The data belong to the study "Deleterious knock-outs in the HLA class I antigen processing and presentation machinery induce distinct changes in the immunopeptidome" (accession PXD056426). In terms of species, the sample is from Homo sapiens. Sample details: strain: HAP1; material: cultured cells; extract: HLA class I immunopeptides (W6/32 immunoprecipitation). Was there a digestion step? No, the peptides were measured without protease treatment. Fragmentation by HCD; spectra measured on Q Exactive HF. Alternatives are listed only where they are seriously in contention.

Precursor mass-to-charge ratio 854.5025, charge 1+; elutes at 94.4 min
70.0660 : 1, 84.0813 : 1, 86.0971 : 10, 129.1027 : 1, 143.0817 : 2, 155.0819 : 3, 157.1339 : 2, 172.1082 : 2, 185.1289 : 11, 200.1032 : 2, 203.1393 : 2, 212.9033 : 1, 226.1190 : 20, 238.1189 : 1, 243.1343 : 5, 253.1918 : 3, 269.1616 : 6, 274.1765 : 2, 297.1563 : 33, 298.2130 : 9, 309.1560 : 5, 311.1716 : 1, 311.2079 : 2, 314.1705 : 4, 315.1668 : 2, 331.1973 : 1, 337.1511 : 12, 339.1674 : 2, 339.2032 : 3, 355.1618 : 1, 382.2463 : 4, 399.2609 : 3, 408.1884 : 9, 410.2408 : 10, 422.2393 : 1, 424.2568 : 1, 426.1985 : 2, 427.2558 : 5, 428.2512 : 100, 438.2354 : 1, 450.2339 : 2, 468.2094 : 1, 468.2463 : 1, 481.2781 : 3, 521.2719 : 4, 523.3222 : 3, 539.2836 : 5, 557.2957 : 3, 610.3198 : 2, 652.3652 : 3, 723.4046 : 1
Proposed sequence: IAIEPGAAL [50%]; LLAEPQIA [45%]
The fragments do not clearly separate these candidates.
Measured neutral mass: 853.495 Da
Marked peaks for the leading candidate:
70.0660 : 1 immonium P, 84.0813 : 1 ?, 86.0971 : 10 immonium L/I, 129.1027 : 1 ?, 143.0817 : 2 int. AA, 155.0819 : 3 int. PG, 157.1339 : 2 a2, 172.1082 : 2 ?, 185.1289 : 11 b2, 200.1032 : 2 int. GAA, 203.1393 : 2 y2, 212.9033 : 1 ?, 226.1190 : 20 int. PGA, 238.1189 : 1 ?, 243.1343 : 5 int. IE, 253.1918 : 3 ?, 269.1616 : 6 ?, 274.1765 : 2 y3, 297.1563 : 33 int. PGAA, 298.2130 : 9 b3, 309.1560 : 5 ?, 311.1716 : 1 ?, 311.2079 : 2 ?, 314.1705 : 4 int. AIE, 315.1668 : 2 ?, 331.1973 : 1 y4, 337.1511 : 12 ?, 339.1674 : 2 ?, 339.2032 : 3 ?, 355.1618 : 1 int. EPGA, 382.2463 : 4 ?, 399.2609 : 3 a4, 408.1884 : 9 ?, 410.2408 : 10 ?, 422.2393 : 1 ?, 424.2568 : 1 ?, 426.1985 : 2 ?, 427.2558 : 5 b4, 428.2512 : 100 y5, 438.2354 : 1 ?, 450.2339 : 2 ?, 468.2094 : 1 ?, 468.2463 : 1 ?, 481.2781 : 3 ?, 521.2719 : 4 ?, 523.3222 : 3 ?, 539.2836 : 5 y6-H2O, 557.2957 : 3 y6, 610.3198 : 2 ?, 652.3652 : 3 b7, 723.4046 : 1 b8